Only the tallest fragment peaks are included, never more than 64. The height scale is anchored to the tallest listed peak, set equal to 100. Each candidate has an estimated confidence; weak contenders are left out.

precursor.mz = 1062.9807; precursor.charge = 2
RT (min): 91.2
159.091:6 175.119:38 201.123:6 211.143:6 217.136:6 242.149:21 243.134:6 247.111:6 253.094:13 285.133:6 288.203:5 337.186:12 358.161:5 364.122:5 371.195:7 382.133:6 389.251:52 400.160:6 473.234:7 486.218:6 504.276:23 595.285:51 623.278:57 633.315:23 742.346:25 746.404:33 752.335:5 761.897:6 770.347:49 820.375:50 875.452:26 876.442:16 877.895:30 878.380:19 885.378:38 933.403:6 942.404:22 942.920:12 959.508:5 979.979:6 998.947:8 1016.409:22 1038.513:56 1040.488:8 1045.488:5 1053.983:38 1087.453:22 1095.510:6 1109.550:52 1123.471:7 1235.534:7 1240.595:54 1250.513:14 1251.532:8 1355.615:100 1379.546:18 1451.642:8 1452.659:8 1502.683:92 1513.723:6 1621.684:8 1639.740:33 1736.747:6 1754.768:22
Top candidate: GAIEDHFDMAYELEDTLR (99%)
PTMs: none
Elemental formula: C92H137N23O33S
Theoretical neutral mass: 2123.9470 Da
Intensity explained: 87%
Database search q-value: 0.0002
Protein: UTP--glucose-1-phosphate uridylyltransferase (galU, A0ABX6EMT8)
Order not fixed by the main ion series: G1-A2
Peak annotations: y1 at 175.119, y2 at 288.203, y3 at 389.251, y4 at 504.276, y5 at 633.315, y6 at 746.404, y7 at 875.452, y8 at 1038.513, y9 at 1109.550, y10 at 1240.595, y11 at 1355.615, y12 at 1502.683, y13 at 1639.740, y13++ at 820.375, y14 at 1754.768, y14++ at 877.895, y15++ at 942.404, y16++ at 998.947, b3 at 242.149, b4 at 371.195, b5 at 486.218, b6 at 623.278, b7 at 770.347, b8 at 885.378, b9 at 1016.409, b10 at 1087.453, b11 at 1250.513, b12 at 1379.546, b14 at 1621.684, y14-H2O at 1736.747, y15-H2O++ at 933.403, b7-H2O at 752.335, a6 at 595.285, a7 at 742.346, parent-H2O++ at 1053.983, int. IE at 243.134, int. DH at 253.094, int. HF at 285.133, int. IED at 358.161, int. EDH-H2O at 364.122, int. EDH at 382.133, int. DHF at 400.160

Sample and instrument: Source species: Methylocystis hydrogenophila. The sample: strain: SC2; material: cells. Cleavage enzyme: trypsin. Spectra from Q Exactive.